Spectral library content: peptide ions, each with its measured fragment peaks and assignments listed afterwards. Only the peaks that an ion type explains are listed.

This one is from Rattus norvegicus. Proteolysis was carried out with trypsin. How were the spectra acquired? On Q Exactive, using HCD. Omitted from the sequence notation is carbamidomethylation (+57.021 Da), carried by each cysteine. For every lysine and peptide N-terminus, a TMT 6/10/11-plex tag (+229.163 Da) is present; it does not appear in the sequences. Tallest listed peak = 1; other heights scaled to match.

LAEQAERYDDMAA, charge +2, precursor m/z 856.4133
101.071	0.02 imm. Q
102.055	0.03 imm. E
104.053	0.10 imm. M
136.075	0.12 imm. Y
161.092	0.03 y2
230.170	0.91 intact tag
315.259	0.27 a1
329.145	0.05 internal AEQ
343.253	0.32 b1
386.296	0.06 a2
394.124	0.11 internal YDD
414.291	0.17 b2
514.287	0.11 b7++
515.341	0.04 a3
543.332	0.29 b3
653.334	0.34 b9++
671.391	0.34 b4
710.847	1.00 b10++
742.428	0.27 b5
776.374	0.05 b11++
811.886	0.10 b12++
841.348	0.17 y7
871.470	0.27 b6
1010.545	0.20 b7-NH3
1041.421	0.05 y9
1169.488	0.12 y10
1298.531	0.12 y11
1369.567	0.24 y12
Match probability: 99%